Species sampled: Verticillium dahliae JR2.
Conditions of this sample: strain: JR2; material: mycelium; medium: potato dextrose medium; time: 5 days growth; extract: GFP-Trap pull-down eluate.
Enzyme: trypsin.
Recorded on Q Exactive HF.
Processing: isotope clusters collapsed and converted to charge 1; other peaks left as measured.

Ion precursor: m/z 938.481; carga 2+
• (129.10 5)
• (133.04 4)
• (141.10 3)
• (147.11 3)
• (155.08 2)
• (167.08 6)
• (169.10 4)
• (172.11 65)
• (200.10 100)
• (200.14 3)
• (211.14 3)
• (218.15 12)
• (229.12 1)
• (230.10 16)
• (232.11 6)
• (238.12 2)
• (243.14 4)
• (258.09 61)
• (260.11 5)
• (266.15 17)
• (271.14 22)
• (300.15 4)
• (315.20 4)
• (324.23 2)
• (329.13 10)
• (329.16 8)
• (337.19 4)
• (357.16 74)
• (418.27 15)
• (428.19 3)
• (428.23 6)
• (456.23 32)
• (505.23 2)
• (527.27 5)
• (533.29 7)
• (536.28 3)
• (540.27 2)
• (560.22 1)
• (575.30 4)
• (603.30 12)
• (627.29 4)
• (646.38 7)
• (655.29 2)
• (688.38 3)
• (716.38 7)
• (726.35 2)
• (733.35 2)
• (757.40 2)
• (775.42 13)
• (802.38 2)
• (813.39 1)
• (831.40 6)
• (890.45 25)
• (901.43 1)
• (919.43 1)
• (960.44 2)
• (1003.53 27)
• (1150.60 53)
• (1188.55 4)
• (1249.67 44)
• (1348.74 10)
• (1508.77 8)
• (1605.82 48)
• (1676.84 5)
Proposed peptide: [Carbamidomethyl]-AAAPC[Carbamidomethyl]VVFLDELDSIAK - 0.70 or another sequence or form - 0.30
Matched peaks: 200.10 b2+; 357.16 internal PC[Carbamidomethyl]V; 172.11 a2+; 258.09 internal PC[Carbamidomethyl]; 1150.60 y10+; 1605.82 y14+; 1249.67 y11+; 456.23 internal PC[Carbamidomethyl]VV; 1003.53 y9+; 890.45 y8+; 271.14 b3+; 230.10 internal PC[Carbamidomethyl]-CO; 418.27 y4+; 775.42 y7+; 603.30 internal PC[Carbamidomethyl]VVF; 218.15 y2+; 1348.74 y12+; 329.13 internal APC[Carbamidomethyl]; 1508.77 y13+; 646.38 y6+; 533.29 y5+; 716.38 internal PC[Carbamidomethyl]VVFL; 232.11 internal C[Carbamidomethyl]V-CO; 129.10 y1-H2O+; 260.11 internal C[Carbamidomethyl]V; 243.14 a3+; 133.04 imm(C(cam)); 169.10 internal AP; 627.29 b6+; 147.11 y1+; 141.10 internal AP-CO; 200.14 y2-H2O+; 229.12 internal LD